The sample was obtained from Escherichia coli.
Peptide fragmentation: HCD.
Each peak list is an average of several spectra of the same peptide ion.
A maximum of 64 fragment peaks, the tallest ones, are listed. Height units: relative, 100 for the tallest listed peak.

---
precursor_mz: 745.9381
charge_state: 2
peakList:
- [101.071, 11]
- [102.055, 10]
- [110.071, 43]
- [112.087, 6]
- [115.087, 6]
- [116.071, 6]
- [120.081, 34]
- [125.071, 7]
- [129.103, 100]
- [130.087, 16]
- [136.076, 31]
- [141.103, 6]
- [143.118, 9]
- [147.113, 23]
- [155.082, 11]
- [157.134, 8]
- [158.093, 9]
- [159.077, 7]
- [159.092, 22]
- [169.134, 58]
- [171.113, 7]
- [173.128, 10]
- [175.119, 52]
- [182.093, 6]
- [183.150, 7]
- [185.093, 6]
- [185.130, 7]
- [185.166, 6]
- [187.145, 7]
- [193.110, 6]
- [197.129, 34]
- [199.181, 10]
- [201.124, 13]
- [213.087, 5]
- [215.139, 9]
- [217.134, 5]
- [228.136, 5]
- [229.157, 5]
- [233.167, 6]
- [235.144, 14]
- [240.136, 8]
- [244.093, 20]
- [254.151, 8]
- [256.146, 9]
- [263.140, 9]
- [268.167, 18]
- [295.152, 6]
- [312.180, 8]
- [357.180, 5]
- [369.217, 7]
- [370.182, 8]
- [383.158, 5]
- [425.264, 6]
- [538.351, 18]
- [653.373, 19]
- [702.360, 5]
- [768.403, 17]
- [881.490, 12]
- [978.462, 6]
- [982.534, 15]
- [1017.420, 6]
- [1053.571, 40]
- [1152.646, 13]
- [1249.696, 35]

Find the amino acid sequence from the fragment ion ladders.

With m/z 745.9381 and charge 2+, the precursor has a neutral mass of 1489.862 Da.

Starting from water plus a proton (19.018), the y series reads from the C-terminus:
y1 175.119: +156.101 = R
y2 312.180: +137.061 = H
y3 425.264: +113.084 = L/I
y4 538.351: +113.087 = L/I
y5 653.373: +115.022 = D
y6 768.403: +115.030 = D
y7 881.490: +113.087 = L/I
y8 982.534: +101.044 = T
y9 1053.571: +71.037 = A
y10 1152.646: +99.075 = V
y11 1249.696: +97.050 = P
What is left from the last y ion to MH+: 241.17 = a gap, perhaps K + L/I

From these steps alone: [241.17]PVATLDDLLHR. Leu and Ile weigh the same, so both are written L.

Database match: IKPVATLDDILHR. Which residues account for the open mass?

IK weighs 241.179, for the gap of 241.17.
Total: 1489.862 Da calculated, 1489.862 Da from the precursor.

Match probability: 0.99
Peaks accounted for: 110.071: H immonium, 112.087: R-NH3 immonium, 158.093: y1-NH3, 175.119: y1, 268.167: int(PVA), 295.152: y2-NH3, 312.180: y2, 369.217: int(PVAT), 425.264: y3, 538.351: y4, 653.373: y5, 768.403: y6, 881.490: y7, 982.534: y8, 1053.571: y9, 1152.646: y10, 1249.696: y11